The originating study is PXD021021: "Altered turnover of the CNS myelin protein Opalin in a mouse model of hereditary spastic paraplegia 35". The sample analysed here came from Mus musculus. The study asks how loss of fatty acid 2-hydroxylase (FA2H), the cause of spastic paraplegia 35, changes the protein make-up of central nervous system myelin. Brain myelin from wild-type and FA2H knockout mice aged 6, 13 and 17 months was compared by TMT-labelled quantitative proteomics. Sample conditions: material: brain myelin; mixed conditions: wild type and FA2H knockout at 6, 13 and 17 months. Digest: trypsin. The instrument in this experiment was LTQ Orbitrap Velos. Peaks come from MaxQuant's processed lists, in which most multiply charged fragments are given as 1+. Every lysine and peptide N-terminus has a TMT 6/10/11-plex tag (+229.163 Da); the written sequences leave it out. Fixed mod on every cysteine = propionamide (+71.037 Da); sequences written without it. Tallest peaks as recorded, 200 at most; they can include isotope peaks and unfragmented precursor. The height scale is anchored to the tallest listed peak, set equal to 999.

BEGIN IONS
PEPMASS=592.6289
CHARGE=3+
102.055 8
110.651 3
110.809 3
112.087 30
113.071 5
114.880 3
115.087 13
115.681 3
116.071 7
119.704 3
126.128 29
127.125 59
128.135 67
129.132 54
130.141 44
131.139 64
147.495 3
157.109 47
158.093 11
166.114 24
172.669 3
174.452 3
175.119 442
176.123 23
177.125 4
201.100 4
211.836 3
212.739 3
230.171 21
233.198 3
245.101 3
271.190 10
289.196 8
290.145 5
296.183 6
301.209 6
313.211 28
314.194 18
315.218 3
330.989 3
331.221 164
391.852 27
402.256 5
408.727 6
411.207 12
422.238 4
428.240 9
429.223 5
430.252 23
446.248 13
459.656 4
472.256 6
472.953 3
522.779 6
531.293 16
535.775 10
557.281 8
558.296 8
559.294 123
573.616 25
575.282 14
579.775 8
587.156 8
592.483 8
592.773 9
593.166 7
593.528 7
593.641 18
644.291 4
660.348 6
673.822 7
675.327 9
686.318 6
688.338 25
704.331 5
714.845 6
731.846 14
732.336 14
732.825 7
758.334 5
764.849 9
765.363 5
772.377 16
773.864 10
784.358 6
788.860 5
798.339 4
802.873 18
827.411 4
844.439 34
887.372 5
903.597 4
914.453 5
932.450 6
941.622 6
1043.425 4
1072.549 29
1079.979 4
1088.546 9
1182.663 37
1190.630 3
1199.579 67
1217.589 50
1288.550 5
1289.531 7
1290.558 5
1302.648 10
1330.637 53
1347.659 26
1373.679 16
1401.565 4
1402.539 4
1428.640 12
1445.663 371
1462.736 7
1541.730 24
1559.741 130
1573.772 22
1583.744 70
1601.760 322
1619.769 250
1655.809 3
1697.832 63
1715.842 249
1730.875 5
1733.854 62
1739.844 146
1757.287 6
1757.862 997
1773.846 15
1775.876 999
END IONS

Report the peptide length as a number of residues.
12 residues long.

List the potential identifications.
  AEEERVEEEDRR [99%]

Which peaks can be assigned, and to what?
immonium E 102.055, immonium R-NH3 112.087, reporter 126.128, reporter 127.125, reporter 128.135, reporter 129.132, reporter 130.141, reporter 131.139, y1-H2O 157.109, y1-NH3 158.093, y2++ 166.114, y1 175.119, y1 isotope 176.123, y1 2nd isotope 177.125, intact tag 230.171, b1 301.209, y2-H2O 313.211, y2-NH3 314.194, y2 331.221, a2 402.256, y3-H2O 428.240, y3-NH3 429.223, b2 430.252, y3 446.248, b6++ 472.256, a3 531.293, y8-H2O++ 535.775, y4-H2O 557.281, b3 559.294, y10++ 673.822, y5-H2O 686.318, b4 688.338, y5 704.331, b5-NH3 827.411, b5 844.439, y7 932.450, b7 1072.549, y8 1088.546, y9-H2O 1199.579, y9 1217.589, a9 1302.648, b9 1330.637, b10-NH3 1428.640, b10 1445.663, a11 1573.772, b11-H2O 1583.744, b11 1601.760, p 1775.876

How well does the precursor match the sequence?
0.0 ppm, based on a calculated m/z of 592.6289.

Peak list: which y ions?
y1, y2, y3, y5, y7, y8, y9 and y10.